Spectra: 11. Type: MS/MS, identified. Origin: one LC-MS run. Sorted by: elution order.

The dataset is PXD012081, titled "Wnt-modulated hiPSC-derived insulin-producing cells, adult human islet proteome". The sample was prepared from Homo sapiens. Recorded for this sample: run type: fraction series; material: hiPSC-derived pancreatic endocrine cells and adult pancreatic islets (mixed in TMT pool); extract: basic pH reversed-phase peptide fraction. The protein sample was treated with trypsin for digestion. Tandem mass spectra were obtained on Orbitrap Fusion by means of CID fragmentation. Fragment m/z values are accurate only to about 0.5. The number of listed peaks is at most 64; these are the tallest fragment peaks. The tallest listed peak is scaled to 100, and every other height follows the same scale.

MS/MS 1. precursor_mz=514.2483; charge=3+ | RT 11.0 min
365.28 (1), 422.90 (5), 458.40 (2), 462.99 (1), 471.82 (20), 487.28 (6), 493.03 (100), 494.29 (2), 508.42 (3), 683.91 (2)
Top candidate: [TMT6plex]-DRVEDVM[Oxidation]M[Oxidation]ER [0.90]
Precursor error: +0.4 ppm | Protein match: Laminin subunit beta-1 (LAMB1, P07942)
Fragment matches:
422.90  b5²⁺
683.91  b9²⁺
508.42  p-H2O³⁺

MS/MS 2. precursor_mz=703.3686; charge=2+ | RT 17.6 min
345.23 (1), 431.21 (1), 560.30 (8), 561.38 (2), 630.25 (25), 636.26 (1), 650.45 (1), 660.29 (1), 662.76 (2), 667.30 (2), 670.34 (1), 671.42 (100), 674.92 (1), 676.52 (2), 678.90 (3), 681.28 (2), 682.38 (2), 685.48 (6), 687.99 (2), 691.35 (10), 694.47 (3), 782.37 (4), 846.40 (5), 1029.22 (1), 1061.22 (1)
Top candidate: [TMT6plex]-M[Oxidation]ALVADEQQR [0.90]
Precursor error: -0.5 ppm | Protein match: AT-rich interactive domain-containing protein 3A (ARID3A, Q99856)
Fragment matches:
560.30  y4
846.40  b6
694.47  p-H2O²⁺

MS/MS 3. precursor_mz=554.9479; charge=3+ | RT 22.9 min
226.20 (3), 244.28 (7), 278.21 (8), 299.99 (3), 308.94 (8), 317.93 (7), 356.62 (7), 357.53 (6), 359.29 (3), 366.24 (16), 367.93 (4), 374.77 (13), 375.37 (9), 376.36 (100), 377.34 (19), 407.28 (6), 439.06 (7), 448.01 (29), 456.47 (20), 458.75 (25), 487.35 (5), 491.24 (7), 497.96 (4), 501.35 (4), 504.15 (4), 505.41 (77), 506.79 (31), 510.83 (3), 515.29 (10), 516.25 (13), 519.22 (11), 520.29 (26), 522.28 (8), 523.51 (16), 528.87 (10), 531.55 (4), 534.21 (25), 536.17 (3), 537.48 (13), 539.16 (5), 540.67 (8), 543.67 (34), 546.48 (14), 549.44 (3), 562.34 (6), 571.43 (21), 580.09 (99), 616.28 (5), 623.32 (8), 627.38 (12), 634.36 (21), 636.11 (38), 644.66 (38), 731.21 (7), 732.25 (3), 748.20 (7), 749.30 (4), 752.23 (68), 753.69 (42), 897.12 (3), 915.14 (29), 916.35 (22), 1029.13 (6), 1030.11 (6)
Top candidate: [TMT6plex]-EYTEYNEEK[TMT6plex] [0.99]
Precursor error: +1.7 ppm | Protein match: STAM-binding protein (STAMBP, O95630)
Fragment matches:
376.36  y1
505.41  y2
634.36  y3
374.77  y4²⁺
456.47  y5²⁺
571.43  y7²⁺
522.28  b2
623.32  b3
752.23  b4
515.29  b6²⁺
580.09  b7²⁺
644.66  b8²⁺
487.35  y2-H2O
616.28  y3-H2O
377.34  y1 isotope

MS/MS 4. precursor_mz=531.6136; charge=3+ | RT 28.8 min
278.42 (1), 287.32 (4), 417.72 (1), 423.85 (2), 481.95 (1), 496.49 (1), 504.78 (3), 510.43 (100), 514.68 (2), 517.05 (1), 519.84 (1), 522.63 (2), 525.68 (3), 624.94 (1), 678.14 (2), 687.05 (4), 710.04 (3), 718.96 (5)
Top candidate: [TMT6plex]-DLTQM[Oxidation]ADELRR [0.90]
Precursor error: -0.1 ppm | Protein match: N-alpha-acetyltransferase 10 (NAA10, P41227)
Fragment matches:
287.32  y4²⁺
510.43  b7²⁺
710.04  b10²⁺
525.68  p-H2O³⁺

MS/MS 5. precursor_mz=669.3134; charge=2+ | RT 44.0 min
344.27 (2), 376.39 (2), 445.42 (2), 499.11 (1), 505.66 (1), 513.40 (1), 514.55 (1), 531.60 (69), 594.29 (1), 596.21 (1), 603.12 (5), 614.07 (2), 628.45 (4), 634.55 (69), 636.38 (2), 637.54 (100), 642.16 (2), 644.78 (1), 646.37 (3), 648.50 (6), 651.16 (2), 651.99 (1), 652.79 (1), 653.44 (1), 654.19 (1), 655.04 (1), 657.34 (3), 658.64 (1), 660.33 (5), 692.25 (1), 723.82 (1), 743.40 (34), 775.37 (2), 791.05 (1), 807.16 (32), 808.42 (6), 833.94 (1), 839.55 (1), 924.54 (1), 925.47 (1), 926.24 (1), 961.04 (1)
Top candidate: [TMT6plex]-M[Oxidation]WEDPMGAR [0.95]
Precursor error: +1.2 ppm | Protein match: A-kinase anchor protein 8-like (AKAP8L, Q9ULX6)
Fragment matches:
531.60  y5
646.37  y6
807.16  b4
628.45  y6-H2O
660.33  p-H2O²⁺

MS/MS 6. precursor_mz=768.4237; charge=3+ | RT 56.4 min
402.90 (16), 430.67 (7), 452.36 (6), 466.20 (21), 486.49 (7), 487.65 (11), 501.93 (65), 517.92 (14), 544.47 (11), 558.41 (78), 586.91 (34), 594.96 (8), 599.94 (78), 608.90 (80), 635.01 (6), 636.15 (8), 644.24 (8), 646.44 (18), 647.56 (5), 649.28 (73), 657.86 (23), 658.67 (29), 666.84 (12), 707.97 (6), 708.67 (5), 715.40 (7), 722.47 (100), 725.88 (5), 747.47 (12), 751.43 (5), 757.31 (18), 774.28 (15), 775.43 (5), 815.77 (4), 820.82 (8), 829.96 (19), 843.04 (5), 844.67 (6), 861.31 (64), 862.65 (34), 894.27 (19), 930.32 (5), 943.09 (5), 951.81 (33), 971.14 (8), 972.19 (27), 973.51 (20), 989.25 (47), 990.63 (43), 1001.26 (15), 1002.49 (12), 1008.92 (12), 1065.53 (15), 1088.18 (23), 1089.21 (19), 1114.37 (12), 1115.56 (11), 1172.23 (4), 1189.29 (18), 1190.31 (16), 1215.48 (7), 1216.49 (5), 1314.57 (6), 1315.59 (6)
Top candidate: [TMT6plex]-RTLTGTAALTVQSQEDNLR [0.99]
Precursor error: +2.1 ppm | Protein match: Leukotriene A-4 hydrolase (LTA4H, P09960)
Fragment matches:
774.28  y6
861.31  y7
989.25  y8
1088.18  y9
544.47  y9²⁺
1189.29  y10
594.96  y10²⁺
930.32  b7
1001.26  b8
1114.37  b9
1215.48  b10
1314.57  b11
657.86  b11²⁺
829.96  b14²⁺
894.27  b15²⁺
951.81  b16²⁺
1008.92  b17²⁺
1065.53  b18²⁺
972.19  y8-NH3
775.43  y6 isotope
1089.21  y9 isotope
1190.31  y10 isotope
1216.49  b10 isotope

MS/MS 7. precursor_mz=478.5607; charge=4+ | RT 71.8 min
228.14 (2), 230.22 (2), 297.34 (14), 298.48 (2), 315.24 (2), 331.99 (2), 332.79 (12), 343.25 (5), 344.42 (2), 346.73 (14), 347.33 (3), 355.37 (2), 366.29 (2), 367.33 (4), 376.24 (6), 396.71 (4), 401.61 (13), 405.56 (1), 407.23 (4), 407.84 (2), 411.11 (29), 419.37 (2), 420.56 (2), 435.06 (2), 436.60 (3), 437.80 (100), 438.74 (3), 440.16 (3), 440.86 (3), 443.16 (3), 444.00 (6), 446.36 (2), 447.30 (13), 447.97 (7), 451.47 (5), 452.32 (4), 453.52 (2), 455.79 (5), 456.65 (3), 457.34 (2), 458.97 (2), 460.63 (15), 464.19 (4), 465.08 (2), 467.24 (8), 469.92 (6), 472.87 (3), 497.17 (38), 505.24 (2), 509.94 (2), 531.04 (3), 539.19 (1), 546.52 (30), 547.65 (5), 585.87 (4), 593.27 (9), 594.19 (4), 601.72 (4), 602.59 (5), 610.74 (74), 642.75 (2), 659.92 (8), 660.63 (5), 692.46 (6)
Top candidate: [TMT6plex]-LHIVQVVC[Carbamidomethyl]K[TMT6plex]K[TMT6plex] [0.99]
Precursor error: +1.5 ppm | Protein match: Chloride intracellular channel protein 1 (CLIC1, O00299)
Fragment matches:
376.24  y1
447.30  y3²⁺
497.17  y4²⁺
546.52  y5²⁺
610.74  y6²⁺
343.25  b1
593.27  b3
297.34  b3²⁺
692.46  b4
346.73  b4²⁺
411.11  b5²⁺
460.63  b6²⁺
315.24  a1
594.19  b3 isotope

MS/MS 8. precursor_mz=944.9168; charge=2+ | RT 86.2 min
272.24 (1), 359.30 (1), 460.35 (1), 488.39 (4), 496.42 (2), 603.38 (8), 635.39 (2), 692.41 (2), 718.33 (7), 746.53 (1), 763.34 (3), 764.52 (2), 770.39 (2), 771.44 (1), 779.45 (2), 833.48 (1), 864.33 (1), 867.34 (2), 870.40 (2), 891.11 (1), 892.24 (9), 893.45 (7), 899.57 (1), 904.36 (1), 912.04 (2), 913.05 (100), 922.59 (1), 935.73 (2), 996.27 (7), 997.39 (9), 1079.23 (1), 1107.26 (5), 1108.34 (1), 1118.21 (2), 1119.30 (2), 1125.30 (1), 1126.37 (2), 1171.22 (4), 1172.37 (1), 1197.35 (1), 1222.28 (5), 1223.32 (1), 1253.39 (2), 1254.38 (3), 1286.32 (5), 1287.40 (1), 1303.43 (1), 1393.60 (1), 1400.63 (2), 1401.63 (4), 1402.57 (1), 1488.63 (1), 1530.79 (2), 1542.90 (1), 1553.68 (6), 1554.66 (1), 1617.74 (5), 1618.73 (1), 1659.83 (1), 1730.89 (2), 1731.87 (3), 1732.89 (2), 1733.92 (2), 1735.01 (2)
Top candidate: [TMT6plex]-C[Carbamidomethyl]C[Carbamidomethyl]M[Oxidation]LFVDDMAEPR [0.90]
Precursor error: +0.0 ppm | Protein match: Cell cycle and apoptosis regulator protein 2 (CCAR2, Q8N163)
Fragment matches:
603.38  y5
718.33  y6
1286.32  b8
1617.74  b11
1287.40  b8 isotope
1618.73  b11 isotope

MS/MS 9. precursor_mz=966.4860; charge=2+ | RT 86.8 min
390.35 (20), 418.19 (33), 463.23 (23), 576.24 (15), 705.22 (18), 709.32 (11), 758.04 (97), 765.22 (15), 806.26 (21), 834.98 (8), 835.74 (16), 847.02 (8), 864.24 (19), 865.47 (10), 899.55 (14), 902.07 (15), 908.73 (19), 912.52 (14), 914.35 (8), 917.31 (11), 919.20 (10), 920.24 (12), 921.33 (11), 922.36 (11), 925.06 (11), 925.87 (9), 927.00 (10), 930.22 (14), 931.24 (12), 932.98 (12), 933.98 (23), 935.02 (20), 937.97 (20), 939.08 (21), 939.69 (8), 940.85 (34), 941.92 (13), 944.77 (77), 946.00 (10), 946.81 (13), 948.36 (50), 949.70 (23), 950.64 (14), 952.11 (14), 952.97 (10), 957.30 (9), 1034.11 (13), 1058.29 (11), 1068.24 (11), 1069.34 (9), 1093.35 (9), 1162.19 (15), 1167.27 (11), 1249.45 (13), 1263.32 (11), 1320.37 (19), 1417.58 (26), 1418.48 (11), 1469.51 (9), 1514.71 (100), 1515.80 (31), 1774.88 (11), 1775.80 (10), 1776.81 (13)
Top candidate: [TMT6plex]-GMPPGGGGEVVFSC[Carbamidomethyl]PVR [0.90]
Precursor error: -1.1 ppm | Protein match: RNA 3'-terminal phosphate cyclase-like protein (RCL1, Q9Y2P8)
Fragment matches:
864.24  y7
1263.32  y12
1320.37  y13
1417.58  y14
1514.71  y15
758.04  y15²⁺
418.19  b2
1068.24  b10
709.32  y14²⁺ or b6-NH3
765.22  y6 or b7-H2O
957.30  p-H2O²⁺
1069.34  b10 isotope
1418.48  y14 isotope
1515.80  y15 isotope

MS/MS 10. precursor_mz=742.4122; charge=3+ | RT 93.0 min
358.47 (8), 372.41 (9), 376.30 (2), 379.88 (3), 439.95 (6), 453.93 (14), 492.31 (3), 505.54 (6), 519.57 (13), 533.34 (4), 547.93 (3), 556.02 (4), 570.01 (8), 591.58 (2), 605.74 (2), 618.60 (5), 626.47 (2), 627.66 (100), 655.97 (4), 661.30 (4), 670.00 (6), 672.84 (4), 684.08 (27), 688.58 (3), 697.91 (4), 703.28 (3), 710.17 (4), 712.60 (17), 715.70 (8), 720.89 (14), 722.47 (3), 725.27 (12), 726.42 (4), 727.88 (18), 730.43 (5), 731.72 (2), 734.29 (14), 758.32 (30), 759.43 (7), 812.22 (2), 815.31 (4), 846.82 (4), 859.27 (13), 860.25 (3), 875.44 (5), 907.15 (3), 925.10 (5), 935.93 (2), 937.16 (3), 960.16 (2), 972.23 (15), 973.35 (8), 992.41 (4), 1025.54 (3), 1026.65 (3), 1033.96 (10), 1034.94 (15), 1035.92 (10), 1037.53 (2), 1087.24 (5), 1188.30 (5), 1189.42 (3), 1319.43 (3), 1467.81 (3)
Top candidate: [TMT6plex]-K[TMT6plex]GVYMTDITPQGVAMR [0.99]
Precursor error: +1.5 ppm
Fragment matches:
533.34  y5
661.30  y6
758.32  y7
859.27  y8
972.23  y9
1319.43  y12
372.41  b3²⁺
453.93  b4²⁺
1037.53  b5
519.57  b5²⁺
570.01  b6²⁺
627.66  b7²⁺
684.08  b8²⁺
1467.81  b9
734.29  b9²⁺
846.82  b11²⁺
875.44  b12²⁺
925.10  b13²⁺
725.27  b3-H2O or b9-H2O²⁺
759.43  y7 isotope
860.25  y8 isotope
973.35  y9 isotope

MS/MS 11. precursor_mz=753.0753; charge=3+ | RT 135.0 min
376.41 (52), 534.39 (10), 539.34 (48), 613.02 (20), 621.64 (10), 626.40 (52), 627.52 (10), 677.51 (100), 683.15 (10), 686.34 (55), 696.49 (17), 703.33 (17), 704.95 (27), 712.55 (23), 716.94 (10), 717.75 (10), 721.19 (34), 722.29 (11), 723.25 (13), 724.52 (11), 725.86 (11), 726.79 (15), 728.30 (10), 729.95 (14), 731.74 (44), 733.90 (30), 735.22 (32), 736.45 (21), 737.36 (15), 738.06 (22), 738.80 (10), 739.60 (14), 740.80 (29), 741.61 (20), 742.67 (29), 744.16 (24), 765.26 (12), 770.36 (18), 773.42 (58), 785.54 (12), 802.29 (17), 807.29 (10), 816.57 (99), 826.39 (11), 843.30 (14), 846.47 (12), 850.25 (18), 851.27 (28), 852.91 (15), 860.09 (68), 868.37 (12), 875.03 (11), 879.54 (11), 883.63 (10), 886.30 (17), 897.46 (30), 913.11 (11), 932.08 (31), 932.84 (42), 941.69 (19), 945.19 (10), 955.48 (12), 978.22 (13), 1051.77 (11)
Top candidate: [TMT6plex]-QQIINEEGTELFSYK[TMT6plex] [0.99]
Precursor error: -0.1 ppm | Protein match: Protein NDNF (NDNF, Q8TB73)
Fragment matches:
376.41  y1
539.34  y2
626.40  y3
773.42  y4
712.55  b4
955.48  b6
686.34  b10²⁺
816.57  b12²⁺
860.09  b13²⁺
613.02  b9-H2O²⁺
677.51  b10-H2O²⁺
941.69  b14²⁺ or y14-H2O²⁺
627.52  y3 isotope